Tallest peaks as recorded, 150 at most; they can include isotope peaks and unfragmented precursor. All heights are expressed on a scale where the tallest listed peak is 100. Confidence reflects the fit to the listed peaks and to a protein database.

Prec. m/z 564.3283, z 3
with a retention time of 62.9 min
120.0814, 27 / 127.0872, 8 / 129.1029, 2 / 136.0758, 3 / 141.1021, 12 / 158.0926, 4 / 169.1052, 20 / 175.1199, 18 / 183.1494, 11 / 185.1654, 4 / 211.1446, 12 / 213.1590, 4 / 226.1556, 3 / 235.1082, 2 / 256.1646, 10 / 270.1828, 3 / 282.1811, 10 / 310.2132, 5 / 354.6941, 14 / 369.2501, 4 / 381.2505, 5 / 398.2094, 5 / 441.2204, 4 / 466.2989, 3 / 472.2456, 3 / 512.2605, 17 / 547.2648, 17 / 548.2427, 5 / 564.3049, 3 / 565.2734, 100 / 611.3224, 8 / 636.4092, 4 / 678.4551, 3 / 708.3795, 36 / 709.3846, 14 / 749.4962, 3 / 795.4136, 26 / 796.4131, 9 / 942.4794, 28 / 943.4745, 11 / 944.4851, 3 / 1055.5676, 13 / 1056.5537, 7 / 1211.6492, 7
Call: APLVVGVIFSPVAHER
How sure: 99%
Also possible: none found
Molecular formula: C79H127N21O20
Monoisotopic mass: 1689.9566 Da
Precursor error: +3.8 ppm
Taxon: Brucella abortus
Precursor neutral mass: 1689.963 Da
Stretches of unproven order: A1-L3, G6-V7, H14-E15
Annotation: 175.1199 is y1, 441.2204 is y3, 512.2605 is y4, 611.3224 is y5, 708.3795 is y6, 354.6941 is y6²⁺, 795.4136 is y7, 398.2094 is y7²⁺, 942.4794 is y8, 1055.5676 is y9, 1211.6492 is y11, 282.1811 is b3, 381.2505 is b4, 636.4092 is b7, 749.4962 is b8, 158.0926 is y1-NH3, 141.1021 is a2, 183.1494 is internal PL-CO, 185.1654 is internal LV-CO, 211.1446 is internal PL, 213.1590 is internal LV, 235.1082 is internal FS, 256.1646 is internal VVG, 270.1828 is internal GVI, 310.2132 is internal PLV, 369.2501 is internal LVVG, 120.0814 is immonium F, 709.3846 is y6 13C, 796.4131 is y7 13C, 943.4745 is y8 13C, 944.4851 is y8 13C2

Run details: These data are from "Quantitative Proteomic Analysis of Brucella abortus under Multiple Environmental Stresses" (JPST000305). The analysed material came from Brucella abortus. Recorded for this sample: strain: 104-M; material: cells. Proteolysis was carried out with trypsin. Spectra were acquired on Q Exactive.